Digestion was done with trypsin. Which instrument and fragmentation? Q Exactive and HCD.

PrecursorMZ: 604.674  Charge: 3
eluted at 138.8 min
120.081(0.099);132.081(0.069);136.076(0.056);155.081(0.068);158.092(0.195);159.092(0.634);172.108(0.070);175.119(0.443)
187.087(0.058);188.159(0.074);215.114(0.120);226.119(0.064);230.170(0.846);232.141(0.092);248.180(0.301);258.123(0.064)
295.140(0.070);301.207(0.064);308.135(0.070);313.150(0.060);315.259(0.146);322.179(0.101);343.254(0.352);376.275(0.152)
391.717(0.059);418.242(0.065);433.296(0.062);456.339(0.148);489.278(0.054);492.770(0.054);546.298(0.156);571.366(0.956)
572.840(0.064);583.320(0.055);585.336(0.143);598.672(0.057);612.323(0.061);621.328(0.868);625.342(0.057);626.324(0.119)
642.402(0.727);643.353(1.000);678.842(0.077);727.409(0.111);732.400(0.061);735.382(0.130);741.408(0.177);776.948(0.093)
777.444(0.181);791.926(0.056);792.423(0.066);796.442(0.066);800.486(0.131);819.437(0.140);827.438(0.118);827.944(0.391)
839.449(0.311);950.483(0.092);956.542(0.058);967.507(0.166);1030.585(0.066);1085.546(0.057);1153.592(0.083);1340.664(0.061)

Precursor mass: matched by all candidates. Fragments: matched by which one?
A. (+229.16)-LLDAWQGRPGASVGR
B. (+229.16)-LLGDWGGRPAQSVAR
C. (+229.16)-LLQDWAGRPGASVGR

Chosen: A ((+229.16)-LLDAWQGRPGASVGR). b and y ion matches: 18 for A, 6 for B and 15 for C.

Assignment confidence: 99%
Fragment annotation:
- 155.081: PG internal
- 158.092: y1-NH3
- 159.092: W immonium
- 175.119: y1
- 215.114: y2-NH3
- 226.119: PGA internal
- 230.170: cleaved tag
- 232.141: y2
- 258.123: AW internal
- 313.150: PGAS internal
- 315.259: a1
- 322.179: y7++
- 343.254: b1
- 391.717: y8-NH3++
- 418.242: y4
- 456.339: b2
- 489.278: y5
- 492.770: y10++
- 546.298: y6
- 571.366: b3
- 585.336: b8++
- 598.672: prec-H2O+++
- 612.323: y12-H2O++
- 621.328: y12++
- 625.342: y7-H2O
- 626.324: y7-NH3
- 642.402: b4
- 643.353: y7
- 678.842: y13++
- 732.400: b12-H2O++
- 735.382: y14++
- 741.408: b12++
- 839.449: y9-NH3
- 956.542: b6
- 967.507: y10-NH3
- 1153.592: y11-NH3